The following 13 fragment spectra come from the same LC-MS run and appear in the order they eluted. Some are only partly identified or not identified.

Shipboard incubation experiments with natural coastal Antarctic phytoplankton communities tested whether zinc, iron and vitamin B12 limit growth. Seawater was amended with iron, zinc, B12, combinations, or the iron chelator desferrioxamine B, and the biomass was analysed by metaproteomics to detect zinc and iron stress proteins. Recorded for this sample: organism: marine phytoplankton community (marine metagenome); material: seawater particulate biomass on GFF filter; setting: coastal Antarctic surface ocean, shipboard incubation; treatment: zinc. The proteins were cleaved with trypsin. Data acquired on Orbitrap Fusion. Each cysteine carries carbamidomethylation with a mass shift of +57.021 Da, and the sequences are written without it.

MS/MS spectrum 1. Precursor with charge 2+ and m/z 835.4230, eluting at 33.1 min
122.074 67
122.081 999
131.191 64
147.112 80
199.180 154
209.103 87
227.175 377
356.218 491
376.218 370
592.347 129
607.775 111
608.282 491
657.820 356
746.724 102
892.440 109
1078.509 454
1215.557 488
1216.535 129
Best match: LLEVHADSGKEDTGAK
Probability: 90%
Interpreted peaks:
y1 147.112
a2 199.180
int. HA 209.103
b2 227.175
b3 356.218
y4 376.218
b5 592.347
y12++ 608.282
y13++ 657.820
y9 892.440
y11 1078.509
y12 1215.557

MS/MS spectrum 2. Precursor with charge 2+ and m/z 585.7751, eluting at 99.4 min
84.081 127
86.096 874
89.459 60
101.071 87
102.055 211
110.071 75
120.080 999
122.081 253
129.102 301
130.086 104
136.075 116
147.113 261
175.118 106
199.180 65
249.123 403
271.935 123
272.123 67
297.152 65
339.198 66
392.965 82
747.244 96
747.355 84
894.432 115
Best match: unknown

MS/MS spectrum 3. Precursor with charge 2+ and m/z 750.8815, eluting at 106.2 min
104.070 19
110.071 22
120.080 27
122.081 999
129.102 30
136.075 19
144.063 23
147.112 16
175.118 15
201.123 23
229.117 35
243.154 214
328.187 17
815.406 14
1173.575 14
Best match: DLVLNMGYSHPVR
Probability: 90%
Interpreted peaks:
imm H 110.071
imm Y 136.075
y1 175.118
a2 201.123
b2 229.117
b3 328.187
y7 815.406
y10 1173.575

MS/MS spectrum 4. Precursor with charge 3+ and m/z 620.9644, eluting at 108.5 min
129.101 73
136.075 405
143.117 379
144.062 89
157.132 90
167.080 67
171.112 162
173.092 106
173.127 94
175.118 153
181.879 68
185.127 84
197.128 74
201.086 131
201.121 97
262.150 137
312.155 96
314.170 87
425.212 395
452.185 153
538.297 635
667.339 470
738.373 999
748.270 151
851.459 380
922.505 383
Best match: AVAM(ox)M(ox)SNTTAIAELYSR
Probability: 99%
Interpreted peaks:
imm Y 136.075
a2 143.117
int. AI-CO 157.132
b2 171.112
int. TA 173.092
y1 175.118
int. AI 185.127
int. AE 201.086
y2 262.150
int. IAE 314.170
y3 425.212
y4 538.297
y5 667.339
y6 738.373
y7 851.459

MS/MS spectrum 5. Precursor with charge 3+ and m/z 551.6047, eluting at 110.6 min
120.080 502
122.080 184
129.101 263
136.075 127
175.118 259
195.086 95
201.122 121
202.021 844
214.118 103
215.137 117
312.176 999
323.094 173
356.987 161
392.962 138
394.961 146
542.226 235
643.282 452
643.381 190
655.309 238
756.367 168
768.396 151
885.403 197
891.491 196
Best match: HGYIGDLEIIDDHR
Probability: 99%
Interpreted peaks:
imm Y 136.075
y1 175.118
b2 195.086
y2 312.176
y4 542.226
b6 643.282
y5 655.309
b7 756.367
y6 768.396
b8 885.403

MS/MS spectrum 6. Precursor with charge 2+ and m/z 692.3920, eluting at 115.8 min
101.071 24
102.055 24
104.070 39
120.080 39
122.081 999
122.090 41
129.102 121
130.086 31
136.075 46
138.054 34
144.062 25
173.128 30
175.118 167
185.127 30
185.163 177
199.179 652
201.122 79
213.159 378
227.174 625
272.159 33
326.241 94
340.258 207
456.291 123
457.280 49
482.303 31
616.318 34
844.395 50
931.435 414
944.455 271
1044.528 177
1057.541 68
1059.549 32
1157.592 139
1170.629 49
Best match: LILISNNCPALR
Probability: 99%
Interpreted peaks:
int. IS-CO 173.128
y1 175.118
int. AL 185.127
a2 199.179
int. IS 201.122
b2 227.174
b3 340.258
y4 456.291
y5 616.318
y7 844.395
y8 931.435
y9 1044.528
y10 1157.592

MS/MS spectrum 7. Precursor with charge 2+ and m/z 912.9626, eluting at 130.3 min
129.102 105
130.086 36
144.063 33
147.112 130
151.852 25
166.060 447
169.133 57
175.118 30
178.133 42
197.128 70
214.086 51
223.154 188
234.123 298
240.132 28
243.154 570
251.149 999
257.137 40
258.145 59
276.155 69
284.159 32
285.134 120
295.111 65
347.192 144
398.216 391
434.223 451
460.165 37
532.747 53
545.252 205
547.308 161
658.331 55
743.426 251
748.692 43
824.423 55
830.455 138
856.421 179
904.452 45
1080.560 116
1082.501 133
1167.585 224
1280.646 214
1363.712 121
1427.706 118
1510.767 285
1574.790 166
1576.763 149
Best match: IHFM(ox)LSSYSPVISAEK
Probability: 99%
Interpreted peaks:
y1-H2O 129.102
y1-NH3 130.086
y1 147.112
int. PV-CO 169.133
int. PV 197.128
a2 223.154
b2 251.149
int. HF-CO 257.137
y2-H2O 258.145
y2 276.155
int. SPV 284.159
int. HF 285.134
int. FM(ox) 295.111
y3 347.192
b3 398.216
y4 434.223
b9-H2O++ 532.747
b4 545.252
y5 547.308
b5 658.331
y7 743.426
y15-CH4SO++ 824.423
y8 830.455
y15++ 856.421
parent-NH3++ 904.452
y10 1080.560
b9 1082.501
y11 1167.585
y13-CH4SO 1363.712
y13 1427.706
y14-CH4SO 1510.767
y14 1574.790

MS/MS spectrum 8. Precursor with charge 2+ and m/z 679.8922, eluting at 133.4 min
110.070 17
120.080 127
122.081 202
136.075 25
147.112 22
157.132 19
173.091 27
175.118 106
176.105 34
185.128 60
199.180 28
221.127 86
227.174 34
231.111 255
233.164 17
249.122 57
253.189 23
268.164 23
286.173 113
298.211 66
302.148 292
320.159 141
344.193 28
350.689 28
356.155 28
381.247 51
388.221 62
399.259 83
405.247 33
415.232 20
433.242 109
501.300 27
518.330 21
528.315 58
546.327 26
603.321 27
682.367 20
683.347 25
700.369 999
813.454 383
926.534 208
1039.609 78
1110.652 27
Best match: TFALLSNSHIKK
Probability: 90%
Interpreted peaks:
imm H 110.070
imm F 120.080
y1 147.112
int. AL-CO 157.132
int. AL 185.128
int. LL-CO 199.180
a2 221.127
int. LL 227.174
b2-H2O 231.111
b2 249.122
int. ALL 298.211
b3-H2O 302.148
b3 320.159
a4 405.247
b4-H2O 415.232
b4 433.242
a5 518.330
b5-H2O 528.315
b5 546.327
y7 813.454
y8 926.534
y9 1039.609
y10 1110.652

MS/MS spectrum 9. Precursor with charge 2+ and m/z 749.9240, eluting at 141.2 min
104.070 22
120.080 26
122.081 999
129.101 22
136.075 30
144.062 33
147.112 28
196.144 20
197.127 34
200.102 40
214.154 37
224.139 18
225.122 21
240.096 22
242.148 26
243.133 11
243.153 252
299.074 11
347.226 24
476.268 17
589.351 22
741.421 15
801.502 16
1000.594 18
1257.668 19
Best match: QLEQAQLVIESIK
Probability: 90%
Interpreted peaks:
y1-H2O 129.101
y1 147.112
a2 214.154
b2-H2O 224.139
b2-NH3 225.122
b2 242.148
y3 347.226
y4 476.268
y5 589.351
y7 801.502
y9 1000.594

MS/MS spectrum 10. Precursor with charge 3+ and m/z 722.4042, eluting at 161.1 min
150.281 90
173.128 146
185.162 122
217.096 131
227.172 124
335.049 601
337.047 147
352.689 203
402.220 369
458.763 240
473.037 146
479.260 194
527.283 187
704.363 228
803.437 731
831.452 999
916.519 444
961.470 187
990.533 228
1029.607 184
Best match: VHELPQVLLFSAPSSAALASK
Probability: 90%
Interpreted peaks:
int. LL 227.172
b6++ 352.689
b7++ 402.220
b8++ 458.763
b4 479.260
int. PSSAAL 527.283
b6 704.363
b7 803.437
y9 831.452
b8 916.519
b9 1029.607

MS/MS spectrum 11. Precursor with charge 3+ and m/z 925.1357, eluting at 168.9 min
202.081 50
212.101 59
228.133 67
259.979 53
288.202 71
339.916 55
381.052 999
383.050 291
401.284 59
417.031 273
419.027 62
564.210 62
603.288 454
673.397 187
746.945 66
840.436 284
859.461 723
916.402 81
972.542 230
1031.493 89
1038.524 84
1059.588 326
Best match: LNAYQHIPTLEDGDFSLGESNAILR
Probability: 90%
Interpreted peaks:
int. SN 202.081
b2 228.133
y2 288.202
y3 401.284
y6 673.397
b7 840.436
y8 859.461
y9 972.542
b9 1038.524
y10 1059.588

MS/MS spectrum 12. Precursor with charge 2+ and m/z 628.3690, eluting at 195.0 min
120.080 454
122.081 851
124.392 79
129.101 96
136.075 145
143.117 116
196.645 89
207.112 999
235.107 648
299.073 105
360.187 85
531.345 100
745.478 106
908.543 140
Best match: SFIYTILGLTK
Probability: 90%
Interpreted peaks:
imm F 120.080
y1-H2O 129.101
imm Y 136.075
a2 207.112
b2 235.107
y5 531.345
y7 745.478
y8 908.543

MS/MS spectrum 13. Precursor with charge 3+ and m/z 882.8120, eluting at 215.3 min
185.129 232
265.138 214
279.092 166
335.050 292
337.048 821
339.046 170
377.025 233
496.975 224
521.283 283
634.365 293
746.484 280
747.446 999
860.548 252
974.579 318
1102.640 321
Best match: AILAQSGDKDFAVDIQNIILAFAGR
Probability: 90%
Interpreted peaks:
b2 185.129
y5 521.283
y6 634.365
y7 747.446
y8 860.548
y9 974.579
y10 1102.640